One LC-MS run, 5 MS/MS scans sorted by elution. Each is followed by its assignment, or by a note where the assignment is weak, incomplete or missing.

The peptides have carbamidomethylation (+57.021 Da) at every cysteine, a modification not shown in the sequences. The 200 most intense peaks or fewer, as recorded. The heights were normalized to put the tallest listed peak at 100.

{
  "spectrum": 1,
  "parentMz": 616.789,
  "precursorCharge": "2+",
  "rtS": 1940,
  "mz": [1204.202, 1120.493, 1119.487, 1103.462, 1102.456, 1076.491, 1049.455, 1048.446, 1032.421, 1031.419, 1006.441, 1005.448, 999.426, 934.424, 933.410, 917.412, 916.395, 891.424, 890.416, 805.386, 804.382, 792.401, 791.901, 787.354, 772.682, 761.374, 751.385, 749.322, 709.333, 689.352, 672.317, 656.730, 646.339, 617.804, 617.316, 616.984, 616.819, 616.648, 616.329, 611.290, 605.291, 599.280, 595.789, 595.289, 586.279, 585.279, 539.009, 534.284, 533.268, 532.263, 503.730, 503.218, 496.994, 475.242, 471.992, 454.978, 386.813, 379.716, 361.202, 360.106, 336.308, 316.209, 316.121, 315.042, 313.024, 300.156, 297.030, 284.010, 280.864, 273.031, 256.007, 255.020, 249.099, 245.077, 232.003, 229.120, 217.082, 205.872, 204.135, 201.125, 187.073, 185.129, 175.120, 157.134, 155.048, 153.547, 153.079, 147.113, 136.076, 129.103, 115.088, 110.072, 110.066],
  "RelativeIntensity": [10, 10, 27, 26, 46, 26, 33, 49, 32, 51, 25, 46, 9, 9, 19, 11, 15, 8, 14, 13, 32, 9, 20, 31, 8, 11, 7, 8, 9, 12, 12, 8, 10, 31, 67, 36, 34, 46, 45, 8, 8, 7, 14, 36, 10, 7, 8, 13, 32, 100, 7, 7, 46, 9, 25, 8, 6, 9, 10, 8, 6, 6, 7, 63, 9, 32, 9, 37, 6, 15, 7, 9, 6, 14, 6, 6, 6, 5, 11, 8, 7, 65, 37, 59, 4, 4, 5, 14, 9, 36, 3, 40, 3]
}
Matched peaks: 175.120 y1, 361.202 y2, 475.242 y3, 532.263 y4, 689.352 y5, 804.382 y6, 933.410 y7, 1048.446 y8, 1119.487 y9, 185.129 b2, 300.156 b3, 672.317 y5-NH3, 787.354 y6-NH3, 916.395 y7-NH3, 1031.419 y8-NH3, 1102.456 y9-NH3, 157.134 a2, 187.073 int(AD), 217.082 int(DE-CO), 245.077 int(DE), 360.106 int(DED), 533.268 y4 isotope, 805.386 y6 isotope, 1032.421 y8-NH3 isotope, 1049.455 y8 isotope, 1103.462 y9-NH3 isotope, 1120.493 y9 isotope
First choice: IADEDR(+0.98)GNWR, 0.99
Residues whose order the peaks leave open: none

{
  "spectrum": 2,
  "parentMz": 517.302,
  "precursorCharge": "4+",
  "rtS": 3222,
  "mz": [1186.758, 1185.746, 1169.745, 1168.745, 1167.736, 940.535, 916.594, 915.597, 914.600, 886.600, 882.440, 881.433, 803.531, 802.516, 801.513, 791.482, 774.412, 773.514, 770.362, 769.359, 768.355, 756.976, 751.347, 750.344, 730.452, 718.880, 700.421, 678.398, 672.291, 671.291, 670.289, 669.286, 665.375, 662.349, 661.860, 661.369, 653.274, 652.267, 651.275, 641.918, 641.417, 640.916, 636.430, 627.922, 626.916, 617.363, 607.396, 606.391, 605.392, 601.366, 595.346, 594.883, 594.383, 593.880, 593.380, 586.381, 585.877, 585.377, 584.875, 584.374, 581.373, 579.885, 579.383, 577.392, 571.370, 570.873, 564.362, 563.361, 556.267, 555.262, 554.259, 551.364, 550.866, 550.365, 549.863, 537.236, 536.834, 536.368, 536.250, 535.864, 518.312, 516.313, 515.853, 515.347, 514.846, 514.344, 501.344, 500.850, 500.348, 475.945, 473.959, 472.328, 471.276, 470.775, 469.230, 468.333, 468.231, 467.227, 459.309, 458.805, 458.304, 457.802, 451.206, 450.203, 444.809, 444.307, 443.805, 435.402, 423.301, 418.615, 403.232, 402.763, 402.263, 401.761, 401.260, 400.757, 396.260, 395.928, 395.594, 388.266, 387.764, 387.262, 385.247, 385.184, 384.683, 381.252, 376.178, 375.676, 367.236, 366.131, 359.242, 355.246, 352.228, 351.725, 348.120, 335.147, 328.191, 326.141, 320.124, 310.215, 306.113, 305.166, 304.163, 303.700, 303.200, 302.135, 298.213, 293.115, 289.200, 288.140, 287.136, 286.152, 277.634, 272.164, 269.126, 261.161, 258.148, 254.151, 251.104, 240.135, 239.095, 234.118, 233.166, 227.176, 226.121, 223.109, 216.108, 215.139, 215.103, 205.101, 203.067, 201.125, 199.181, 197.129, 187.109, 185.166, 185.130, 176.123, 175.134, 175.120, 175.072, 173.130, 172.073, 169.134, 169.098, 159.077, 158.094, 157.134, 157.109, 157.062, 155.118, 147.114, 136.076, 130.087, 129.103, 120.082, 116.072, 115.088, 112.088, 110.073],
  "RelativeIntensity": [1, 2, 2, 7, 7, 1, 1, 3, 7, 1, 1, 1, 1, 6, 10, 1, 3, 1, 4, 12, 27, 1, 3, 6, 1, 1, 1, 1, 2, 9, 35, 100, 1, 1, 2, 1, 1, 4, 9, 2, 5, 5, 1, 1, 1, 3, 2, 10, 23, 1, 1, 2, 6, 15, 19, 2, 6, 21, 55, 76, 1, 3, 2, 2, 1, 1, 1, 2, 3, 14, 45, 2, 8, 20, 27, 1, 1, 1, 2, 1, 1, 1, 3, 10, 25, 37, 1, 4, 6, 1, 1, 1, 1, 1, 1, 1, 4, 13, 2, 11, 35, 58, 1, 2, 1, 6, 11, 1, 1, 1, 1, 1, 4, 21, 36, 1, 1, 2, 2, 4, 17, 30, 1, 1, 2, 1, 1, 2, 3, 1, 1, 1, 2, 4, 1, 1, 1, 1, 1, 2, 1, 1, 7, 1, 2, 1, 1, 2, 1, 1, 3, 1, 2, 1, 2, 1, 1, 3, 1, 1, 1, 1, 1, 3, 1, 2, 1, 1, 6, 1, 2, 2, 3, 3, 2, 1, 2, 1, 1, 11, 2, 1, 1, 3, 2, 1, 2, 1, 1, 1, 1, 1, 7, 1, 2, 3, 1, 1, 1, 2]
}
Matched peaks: 175.120 y1, 304.163 y2, 467.227 y3, 234.118 y3^2+, 554.259 y4, 277.634 y4^2+, 669.286 y5, 335.147 y5^2+, 768.355 y6, 384.683 y6^2+, 881.433 y7, 355.246 b3, 468.333 b4, 605.392 b5, 303.200 b5^2+, 351.725 b6^2+, 801.513 b7, 401.260 b7^2+, 914.600 b8, 457.802 b8^2+, 514.344 b9^2+, 549.863 b10^2+, 1185.746 b11, 593.380 b11^2+, 756.976 b14^2+, 157.109 y1-H2O, 158.094 y1-NH3, 286.152 y2-H2O, 287.136 y2-NH3, 450.203 y3-NH3, 536.250 y4-H2O, 537.236 y4-NH3, 651.275 y5-H2O, 326.141 y5-H2O^2+, 750.344 y6-H2O, 375.676 y6-H2O^2+, 1167.736 b11-H2O, 584.374 b11-H2O^2+, 640.916 b12-H2O^2+, 791.482 b15-H2O^2+, 577.392 a5, 773.514 a7, 886.600 a8, 157.134 int(LA-CO), 159.077 int(AS), 169.134 int(PV-CO), 173.130 int(SI-CO), 175.072 int(DS-CO), 185.130 int(LA), 187.109 int(VD-CO), 197.129 int(PV), 199.181 int(IL-CO), 201.125 int(SI), 203.067 int(DS), 215.103 int(VD), 223.109 int(SY-CO), 227.176 int(IL), 251.104 int(SY), 254.151 int(LAS-H2O), 272.164 int(LAS), 293.115 int(YE), 298.213 int(ILA), 302.135 int(VDS), 310.215 int(PVI), 328.191 int(IVD), 348.120 int(DSY-H2O), 366.131 int(DSY), 385.247 int(ILAS), 423.301 int(PVIL), 110.073 imm H, 112.088 imm R-NH3, 136.076 imm Y, 176.123 y1 isotope, 216.108 int(VD) isotope, 288.140 y2-NH3 isotope, 303.700 b5^2+ isotope, 305.166 y2 isotope, 352.228 b6^2+ isotope, 376.178 y6-H2O^2+ isotope, 385.184 y6^2+ isotope, 401.761 b7^2+ isotope, 402.263 b7^2+ 2nd isotope, 402.763 b7^2+ 3rd isotope, 451.206 y3-NH3 isotope, 458.304 b8^2+ isotope, 458.805 b8^2+ 2nd isotope, 459.309 b8^2+ 3rd isotope, 468.231 y3 isotope, 469.230 y3 2nd isotope, 514.846 b9^2+ isotope, 515.347 b9^2+ 2nd isotope, 515.853 b9^2+ 3rd isotope, 550.365 b10^2+ isotope, 550.866 b10^2+ 2nd isotope, 551.364 b10^2+ 3rd isotope, 555.262 y4 isotope, 556.267 y4 2nd isotope, 584.875 b11-H2O^2+ isotope, 585.377 b11-H2O^2+ 2nd isotope, 585.877 b11-H2O^2+ 3rd isotope, 593.880 b11^2+ isotope, 594.383 b11^2+ 2nd isotope, 594.883 b11^2+ 3rd isotope, 606.391 b5 isotope, 607.396 b5 2nd isotope, 641.417 b12-H2O^2+ isotope, 641.918 b12-H2O^2+ 2nd isotope, 670.289 y5 isotope, 671.291 y5 2nd isotope, 672.291 y5 3rd isotope, 751.347 y6-H2O isotope, 769.359 y6 isotope, 770.362 y6 2nd isotope, 802.516 b7 isotope, 915.597 b8 isotope, 916.594 b8 2nd isotope, 1168.745 b11-H2O isotope, 1169.745 b11-H2O 2nd isotope, 1186.758 b11 isotope
First choice: VVRLHPVILASIVDSYER, 0.99
Residues whose order the peaks leave open: V1-R3

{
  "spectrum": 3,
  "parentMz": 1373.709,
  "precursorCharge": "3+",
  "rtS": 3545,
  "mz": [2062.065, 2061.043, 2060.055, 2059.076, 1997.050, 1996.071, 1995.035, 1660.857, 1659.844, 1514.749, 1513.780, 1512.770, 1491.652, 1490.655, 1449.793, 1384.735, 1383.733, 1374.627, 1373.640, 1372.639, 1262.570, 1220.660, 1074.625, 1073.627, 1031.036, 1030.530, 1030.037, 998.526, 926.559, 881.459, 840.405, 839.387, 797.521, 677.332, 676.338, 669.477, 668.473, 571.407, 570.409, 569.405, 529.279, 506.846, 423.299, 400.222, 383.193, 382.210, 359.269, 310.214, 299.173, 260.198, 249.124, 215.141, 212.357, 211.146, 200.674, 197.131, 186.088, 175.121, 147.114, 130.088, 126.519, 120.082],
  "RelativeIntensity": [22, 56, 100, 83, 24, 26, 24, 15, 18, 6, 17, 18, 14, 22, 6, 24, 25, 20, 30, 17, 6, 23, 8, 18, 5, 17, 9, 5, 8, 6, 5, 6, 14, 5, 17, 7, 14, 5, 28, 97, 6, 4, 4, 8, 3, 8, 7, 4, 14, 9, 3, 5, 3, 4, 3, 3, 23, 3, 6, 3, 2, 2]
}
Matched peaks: 147.114 y1, 260.198 y2, 359.269 y3, 569.405 y5, 668.473 y6, 797.521 y7, 926.559 y8, 1073.627 y9, 130.088 y1-NH3, 1514.749 b25-H2O^2+, 2060.055 parent^2+, 299.173 int(ANI), 310.214 int(VPI), 400.222 int(ANIT), 423.299 int(PIVI), 120.082 imm F, 570.409 y5 isotope, 571.407 y5 2nd isotope, 669.477 y6 isotope, 1074.625 y9 isotope
First choice: (+43.01)-LMEVCKEKDFSPEALKKANITFEYMFEEVPIVIK, 0.60

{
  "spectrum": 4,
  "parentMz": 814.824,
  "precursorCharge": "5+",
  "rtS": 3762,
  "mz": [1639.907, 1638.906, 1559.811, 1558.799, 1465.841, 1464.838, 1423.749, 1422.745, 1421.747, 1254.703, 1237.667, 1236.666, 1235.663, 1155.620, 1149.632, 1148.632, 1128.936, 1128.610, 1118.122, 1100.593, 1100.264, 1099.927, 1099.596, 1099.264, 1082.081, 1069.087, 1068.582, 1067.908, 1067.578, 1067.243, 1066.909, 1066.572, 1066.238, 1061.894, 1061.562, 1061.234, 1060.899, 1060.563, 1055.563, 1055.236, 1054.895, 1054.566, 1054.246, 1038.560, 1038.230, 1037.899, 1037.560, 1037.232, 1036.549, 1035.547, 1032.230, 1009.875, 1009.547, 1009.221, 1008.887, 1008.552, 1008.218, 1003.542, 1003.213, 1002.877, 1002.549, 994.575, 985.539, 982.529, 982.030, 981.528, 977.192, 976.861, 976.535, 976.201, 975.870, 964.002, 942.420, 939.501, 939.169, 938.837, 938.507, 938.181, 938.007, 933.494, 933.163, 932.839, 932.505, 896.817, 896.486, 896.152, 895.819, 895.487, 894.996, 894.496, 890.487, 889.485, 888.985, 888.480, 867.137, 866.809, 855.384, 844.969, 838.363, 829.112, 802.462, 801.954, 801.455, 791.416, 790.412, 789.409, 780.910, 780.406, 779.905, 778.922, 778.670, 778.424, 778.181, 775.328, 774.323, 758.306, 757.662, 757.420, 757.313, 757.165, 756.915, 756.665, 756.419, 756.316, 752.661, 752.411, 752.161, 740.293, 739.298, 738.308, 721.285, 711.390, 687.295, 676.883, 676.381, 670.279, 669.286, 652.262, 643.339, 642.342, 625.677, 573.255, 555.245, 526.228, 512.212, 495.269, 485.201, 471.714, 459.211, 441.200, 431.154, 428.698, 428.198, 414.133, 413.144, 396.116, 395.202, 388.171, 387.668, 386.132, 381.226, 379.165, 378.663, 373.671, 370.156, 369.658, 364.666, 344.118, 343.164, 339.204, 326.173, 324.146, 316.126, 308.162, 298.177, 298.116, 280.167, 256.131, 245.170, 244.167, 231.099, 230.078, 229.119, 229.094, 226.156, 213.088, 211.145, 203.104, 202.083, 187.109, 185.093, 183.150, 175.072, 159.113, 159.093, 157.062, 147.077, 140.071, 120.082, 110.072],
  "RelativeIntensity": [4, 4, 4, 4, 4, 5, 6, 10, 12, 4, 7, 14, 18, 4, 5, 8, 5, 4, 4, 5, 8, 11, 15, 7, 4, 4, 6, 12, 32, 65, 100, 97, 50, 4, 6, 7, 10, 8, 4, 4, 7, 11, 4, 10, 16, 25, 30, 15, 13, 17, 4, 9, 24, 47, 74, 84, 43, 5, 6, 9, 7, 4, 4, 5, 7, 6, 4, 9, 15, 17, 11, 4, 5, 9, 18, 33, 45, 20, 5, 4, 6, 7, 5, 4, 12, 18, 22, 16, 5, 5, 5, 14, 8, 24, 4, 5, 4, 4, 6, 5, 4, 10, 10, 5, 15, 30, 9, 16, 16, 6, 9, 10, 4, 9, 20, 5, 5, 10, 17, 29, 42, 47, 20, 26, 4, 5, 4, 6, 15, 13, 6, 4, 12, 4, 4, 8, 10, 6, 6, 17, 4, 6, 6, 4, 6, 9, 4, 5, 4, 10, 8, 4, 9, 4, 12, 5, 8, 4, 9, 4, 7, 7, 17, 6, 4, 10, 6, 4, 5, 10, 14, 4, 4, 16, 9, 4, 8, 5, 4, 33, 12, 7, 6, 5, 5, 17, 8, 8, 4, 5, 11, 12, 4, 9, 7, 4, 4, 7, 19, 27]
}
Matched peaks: 244.167 y2, 381.226 y3, 495.269 y4, 642.342 y5, 789.409 y6, 395.202 y6^2+, 888.480 y7, 1035.547 y8, 1148.632 y9, 1235.663 y10, 1421.747 y11, 1558.799 y12, 779.905 y12^2+, 895.487 y21^3+, 938.181 y22^3+, 975.870 y23^3+, 1008.218 y24^3+, 1037.232 y25^3+, 1066.238 y26^3+, 1099.264 y27^3+, 231.099 b2, 459.211 b4, 573.255 b5, 687.295 b6, 774.323 b7, 226.156 y2-H2O, 213.088 b2-H2O, 326.173 b3-H2O, 441.200 b4-H2O, 555.245 b5-H2O, 669.286 b6-H2O, 670.279 b6-NH3, 756.316 b7-H2O, 855.384 b8-H2O, 942.420 b9-H2O, 203.104 a2, 147.077 int(SS-CO), 157.062 int(SS-H2O), 159.113 int(SV-CO), 175.072 int(SS), 183.150 int(PL-CO), 185.093 int(SP), 187.109 int(SV), 202.083 int(NS), 211.145 int(PL), 229.094 int(NN), 229.119 int(ID), 230.078 int(DN), 280.167 int(SPL-H2O), 298.116 int(NNS-H2O), 298.177 int(SPL), 316.126 int(NNS), 324.146 int(HW), 339.204 int(PLQ), 343.164 int(IDN), 431.154 int(DNNS), 110.072 imm H, 120.082 imm F, 159.093 imm W, 245.170 y2 isotope, 775.328 b7 isotope, 780.406 y12^2+ isotope, 780.910 y12^2+ 2nd isotope, 790.412 y6 isotope, 791.416 y6 2nd isotope, 889.485 y7 isotope, 890.487 y7 2nd isotope, 895.819 y21^3+ isotope, 896.152 y21^3+ 2nd isotope, 896.486 y21^3+ 3rd isotope, 938.507 y22^3+ isotope, 938.837 y22^3+ 2nd isotope, 939.169 y22^3+ 3rd isotope, 976.201 y23^3+ isotope, 976.535 y23^3+ 2nd isotope, 976.861 y23^3+ 3rd isotope, 1008.552 y24^3+ isotope, 1008.887 y24^3+ 2nd isotope, 1009.221 y24^3+ 3rd isotope, 1036.549 y8 isotope, 1037.560 y25^3+ isotope, 1037.899 y25^3+ 2nd isotope, 1038.230 y25^3+ 3rd isotope, 1066.572 y26^3+ isotope, 1066.909 y26^3+ 2nd isotope, 1067.243 y26^3+ 3rd isotope, 1099.596 y27^3+ isotope, 1099.927 y27^3+ 2nd isotope, 1100.264 y27^3+ 3rd isotope, 1149.632 y9 isotope, 1236.666 y10 isotope, 1237.667 y10 2nd isotope, 1422.745 y11 isotope, 1423.749 y11 2nd isotope, 1559.811 y12 isotope
First choice: ETIDNNSVSSPLQSLQQRTWLIHWSLFVFFNHPK picked at isotope +1, 0.85
Residues whose order the peaks leave open: E1-T2, I3-D4, S14-I22, P33-K34

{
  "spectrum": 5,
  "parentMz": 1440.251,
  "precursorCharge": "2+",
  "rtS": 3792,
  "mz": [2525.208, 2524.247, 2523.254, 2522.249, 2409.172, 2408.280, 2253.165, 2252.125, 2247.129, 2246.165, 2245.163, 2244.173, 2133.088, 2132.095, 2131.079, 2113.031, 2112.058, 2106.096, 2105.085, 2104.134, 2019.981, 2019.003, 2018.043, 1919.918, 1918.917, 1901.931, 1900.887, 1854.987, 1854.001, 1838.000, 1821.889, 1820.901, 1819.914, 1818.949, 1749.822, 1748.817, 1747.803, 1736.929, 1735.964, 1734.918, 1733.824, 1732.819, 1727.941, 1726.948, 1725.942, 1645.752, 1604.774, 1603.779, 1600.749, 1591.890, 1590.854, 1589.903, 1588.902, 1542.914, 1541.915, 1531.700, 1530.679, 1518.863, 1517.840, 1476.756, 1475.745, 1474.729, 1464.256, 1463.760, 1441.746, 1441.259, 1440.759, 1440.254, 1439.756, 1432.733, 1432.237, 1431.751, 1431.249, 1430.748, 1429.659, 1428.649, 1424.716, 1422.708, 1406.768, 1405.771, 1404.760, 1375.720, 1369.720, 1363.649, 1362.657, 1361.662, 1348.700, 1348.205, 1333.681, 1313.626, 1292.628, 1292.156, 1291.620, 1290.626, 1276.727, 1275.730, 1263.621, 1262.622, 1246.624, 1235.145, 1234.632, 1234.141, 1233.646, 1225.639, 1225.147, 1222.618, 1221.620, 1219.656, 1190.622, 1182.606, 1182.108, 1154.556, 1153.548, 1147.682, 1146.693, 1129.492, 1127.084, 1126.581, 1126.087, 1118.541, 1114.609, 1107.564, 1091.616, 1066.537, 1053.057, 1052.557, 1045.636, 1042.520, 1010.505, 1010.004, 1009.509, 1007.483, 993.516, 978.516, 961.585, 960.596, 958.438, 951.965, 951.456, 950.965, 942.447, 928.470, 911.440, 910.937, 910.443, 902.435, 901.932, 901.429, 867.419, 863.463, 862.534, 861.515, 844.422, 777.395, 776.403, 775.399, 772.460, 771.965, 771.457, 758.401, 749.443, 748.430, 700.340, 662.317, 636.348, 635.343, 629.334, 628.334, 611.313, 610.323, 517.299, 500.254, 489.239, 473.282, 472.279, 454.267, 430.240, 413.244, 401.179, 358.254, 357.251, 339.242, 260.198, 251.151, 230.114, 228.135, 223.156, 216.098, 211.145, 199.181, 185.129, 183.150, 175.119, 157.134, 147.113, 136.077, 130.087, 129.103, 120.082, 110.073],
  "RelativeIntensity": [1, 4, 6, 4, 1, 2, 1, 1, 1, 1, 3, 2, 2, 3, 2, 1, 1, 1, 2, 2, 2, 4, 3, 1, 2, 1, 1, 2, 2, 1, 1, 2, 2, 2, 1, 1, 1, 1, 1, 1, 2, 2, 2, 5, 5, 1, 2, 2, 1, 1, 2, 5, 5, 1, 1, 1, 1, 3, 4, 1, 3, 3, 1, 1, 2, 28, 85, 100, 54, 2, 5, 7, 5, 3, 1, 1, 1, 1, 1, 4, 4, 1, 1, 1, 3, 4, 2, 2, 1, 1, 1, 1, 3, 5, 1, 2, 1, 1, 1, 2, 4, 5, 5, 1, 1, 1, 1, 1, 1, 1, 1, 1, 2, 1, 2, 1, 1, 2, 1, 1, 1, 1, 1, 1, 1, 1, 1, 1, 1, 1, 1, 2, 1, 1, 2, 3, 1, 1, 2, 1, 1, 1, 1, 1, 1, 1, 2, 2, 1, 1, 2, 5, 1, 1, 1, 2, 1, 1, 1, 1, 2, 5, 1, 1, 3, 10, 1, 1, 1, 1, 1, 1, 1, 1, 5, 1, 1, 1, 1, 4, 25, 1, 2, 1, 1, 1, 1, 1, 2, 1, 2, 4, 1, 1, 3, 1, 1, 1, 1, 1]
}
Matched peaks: 147.113 y1, 260.198 y2, 357.251 y3, 472.279 y4, 635.343 y5, 748.430 y6, 861.515 y7, 960.596 y8, 1146.693 y10, 1275.730 y11, 1404.760 y12, 1517.840 y13, 1588.902 y14, 1725.942 y15, 863.463 y15^2+, 1854.001 y16, 2104.134 y18, 1052.557 y18^2+, 1126.087 y19^2+, 1233.646 y21^2+, 185.129 b2, 413.244 b4, 628.334 b6, 775.399 b7, 1153.548 b10, 1290.626 b11, 1361.662 b12, 1474.729 b13, 1603.779 b14, 1732.819 b15, 910.443 b16^2+, 1918.917 b17, 1009.509 b18^2+, 2131.079 b19, 2244.173 b20, 2522.249 b22, 129.103 y1-H2O, 130.087 y1-NH3, 339.242 y3-H2O, 454.267 y4-H2O, 1225.147 y21-NH3^2+, 610.323 b6-H2O, 611.313 b6-NH3, 844.422 b8-H2O, 1007.483 b9-H2O, 901.429 b16-H2O^2+, 1900.887 b17-H2O, 1901.931 b17-NH3, 950.965 b17-H2O^2+, 951.456 b17-NH3^2+, 2113.031 b19-H2O, 157.134 a2, 1262.622 a11, 1430.748 parent-H2O^2+, 1431.249 parent-NH3^2+, 1439.756 parent^2+, 183.150 int(PI-CO), 211.145 int(PI), 216.098 int(SQ), 489.239 int(IYDP), 110.073 imm H, 120.082 imm F, 136.077 imm Y, 358.254 y3 isotope, 473.282 y4 isotope, 629.334 b6 isotope, 636.348 y5 isotope, 776.403 b7 isotope, 901.932 b16-H2O^2+ isotope, 902.435 b16-H2O^2+ 2nd isotope, 910.937 b16^2+ isotope, 911.440 b16^2+ 2nd isotope, 951.965 b17-NH3^2+ isotope, 1010.004 b18^2+ isotope, 1010.505 b18^2+ 2nd isotope, 1053.057 y18^2+ isotope, 1126.581 y19^2+ isotope, 1127.084 y19^2+ 2nd isotope, 1154.556 b10 isotope, 1225.639 y21-NH3^2+ isotope, 1234.141 y21^2+ isotope, 1263.621 a11 isotope, 1276.727 y11 isotope, 1291.620 b11 isotope, 1292.628 b11 2nd isotope, 1362.657 b12 isotope, 1405.771 y12 isotope, 1406.768 y12 2nd isotope, 1431.751 parent-NH3^2+ isotope, 1440.254 parent^2+ isotope, 1440.759 parent^2+ 2nd isotope, 1441.259 parent^2+ 3rd isotope, 1475.745 b13 isotope, 1476.756 b13 2nd isotope, 1589.903 y14 isotope, 1604.774 b14 isotope, 1726.948 y15 isotope, 1727.941 y15 2nd isotope, 1733.824 b15 isotope, 1919.918 b17 isotope, 2132.095 b19 isotope, 2133.088 b19 2nd isotope, 2245.163 b20 isotope, 2246.165 b20 2nd isotope, 2523.254 b22 isotope, 2524.247 b22 2nd isotope
First choice: ALLDSQFSYQHAIEESVVLIYDPIK picked at isotope +1, 0.90
Residues whose order the peaks leave open: A1-L2, L3-D4, S5-Q6, S8-Y9

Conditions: The specimen is from Homo sapiens. Cleavage enzyme: trypsin. MS/MS fragmentation: HCD.